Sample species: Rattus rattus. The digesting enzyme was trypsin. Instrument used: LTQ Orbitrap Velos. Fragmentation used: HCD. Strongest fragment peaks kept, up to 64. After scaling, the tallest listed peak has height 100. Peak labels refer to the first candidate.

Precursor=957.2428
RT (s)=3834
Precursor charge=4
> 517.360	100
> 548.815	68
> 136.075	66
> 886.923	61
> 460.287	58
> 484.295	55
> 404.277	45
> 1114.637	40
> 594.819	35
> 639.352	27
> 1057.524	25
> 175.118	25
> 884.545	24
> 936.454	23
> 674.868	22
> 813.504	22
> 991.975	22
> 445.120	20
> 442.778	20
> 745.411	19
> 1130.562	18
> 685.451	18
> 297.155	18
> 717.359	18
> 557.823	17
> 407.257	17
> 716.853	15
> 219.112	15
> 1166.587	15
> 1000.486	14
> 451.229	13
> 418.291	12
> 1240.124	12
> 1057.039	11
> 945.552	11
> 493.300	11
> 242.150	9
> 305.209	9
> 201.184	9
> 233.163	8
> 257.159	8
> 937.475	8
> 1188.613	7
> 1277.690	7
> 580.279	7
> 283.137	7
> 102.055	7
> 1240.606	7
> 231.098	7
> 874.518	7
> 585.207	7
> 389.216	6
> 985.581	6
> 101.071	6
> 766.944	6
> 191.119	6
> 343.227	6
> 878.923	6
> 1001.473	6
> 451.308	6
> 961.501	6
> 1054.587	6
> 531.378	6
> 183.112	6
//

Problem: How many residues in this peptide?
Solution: It has 32 residues.

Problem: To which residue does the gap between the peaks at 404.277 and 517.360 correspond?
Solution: A difference of 113.083 is observed; it matches leucine or isoleucine (L/I), residue mass 113.084.

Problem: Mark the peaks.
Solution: y1 +R (175.118), y4 +SVV (460.287), y7 +AVD (745.411), y9 +TD (961.501), y11 +AR (1188.613), y11^2 (594.819), y13^2 +ED (716.853), y16^2 +PQD (886.923), y17^2 +V (936.454), y18^2 +Q (1000.486), y19^2 +I (1057.039), y20^2 +F (1130.562), b1 +(+304.21)-V (404.277), b2 +L (517.360), b4 +PA (685.451), b5 +Q (813.504), b6 +A (884.545), b7 +T (985.581), b8 +E (1114.637), b9 +Y (1277.690), y2-NH3 (257.159), y18-NH3^2 (991.975), int(AF-CO) (191.119), int(AF) (219.112), int(TE) (231.098), int(IQ) (242.150), int(PAQ) (297.155), int(FIQ) (389.216), int(PQDED) (585.207), Q immonium (101.071), E immonium (102.055), Y immonium (136.075), cleaved tag (305.209), y13^2+i (717.359), y19^2+i (1057.524)

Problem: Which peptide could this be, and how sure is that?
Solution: (+304.21)-VLPAQATEYAFAFIQVPQDEDARTDAVDSVVR (almost certain, 99%)

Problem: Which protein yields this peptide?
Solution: Staphylococcal nuclease domain-containing protein 1 (Snd1, Q66X93, Rattus norvegicus), residues 787 to 818.

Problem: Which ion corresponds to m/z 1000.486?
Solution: Peak m/z 1000.486 -> y18^2: the last 18 residues (QVPQDEDARTDAVDSVVR), charge 2+.